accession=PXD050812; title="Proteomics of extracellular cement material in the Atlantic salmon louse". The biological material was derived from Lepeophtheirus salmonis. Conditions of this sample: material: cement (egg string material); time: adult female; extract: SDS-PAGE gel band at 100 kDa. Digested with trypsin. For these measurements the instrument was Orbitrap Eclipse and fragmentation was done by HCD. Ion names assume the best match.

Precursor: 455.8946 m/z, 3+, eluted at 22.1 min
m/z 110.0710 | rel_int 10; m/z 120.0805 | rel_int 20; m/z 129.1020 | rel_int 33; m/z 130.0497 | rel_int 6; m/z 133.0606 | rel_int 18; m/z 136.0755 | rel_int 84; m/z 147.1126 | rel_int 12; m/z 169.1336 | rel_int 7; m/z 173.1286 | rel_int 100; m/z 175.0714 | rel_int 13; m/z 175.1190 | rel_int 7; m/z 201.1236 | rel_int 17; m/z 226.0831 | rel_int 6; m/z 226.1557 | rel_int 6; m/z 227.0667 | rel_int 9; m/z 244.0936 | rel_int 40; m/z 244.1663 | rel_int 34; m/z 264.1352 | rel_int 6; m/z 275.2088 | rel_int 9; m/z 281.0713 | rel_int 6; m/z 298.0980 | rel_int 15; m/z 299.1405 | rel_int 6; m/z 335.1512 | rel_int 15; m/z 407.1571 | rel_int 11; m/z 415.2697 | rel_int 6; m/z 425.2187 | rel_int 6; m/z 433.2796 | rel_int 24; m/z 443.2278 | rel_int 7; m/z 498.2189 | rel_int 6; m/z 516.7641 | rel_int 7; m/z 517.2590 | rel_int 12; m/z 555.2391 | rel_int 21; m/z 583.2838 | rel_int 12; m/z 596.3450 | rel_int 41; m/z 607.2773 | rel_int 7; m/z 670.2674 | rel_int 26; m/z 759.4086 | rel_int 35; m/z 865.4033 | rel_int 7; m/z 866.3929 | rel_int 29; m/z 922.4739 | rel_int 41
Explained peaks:
147.1126: y1
275.2088: y2
433.2796: y4
596.3450: y5
759.4086: y6
922.4739: y7
583.2838: y9(2+)
201.1236: b2
607.2773: b5
129.1020: y1-18
415.2697: y4-18
516.7641: y8-18(2+)
517.2590: y8-17(2+)
173.1286: a2
244.0936: int. DQ
407.1571: int. DQY
136.0755: immonium Y
Potential peptides: {"TVDQYYYGTKK": "99%"}
Elemental formula: C63H92N14O20
Calculated mass: 1364.6612 Da
Bond coverage: 7 of 10
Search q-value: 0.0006
Measured neutral mass: 1364.662 Da
Residues the ladder does not order: T1-V2, D3-Q4, G8-T9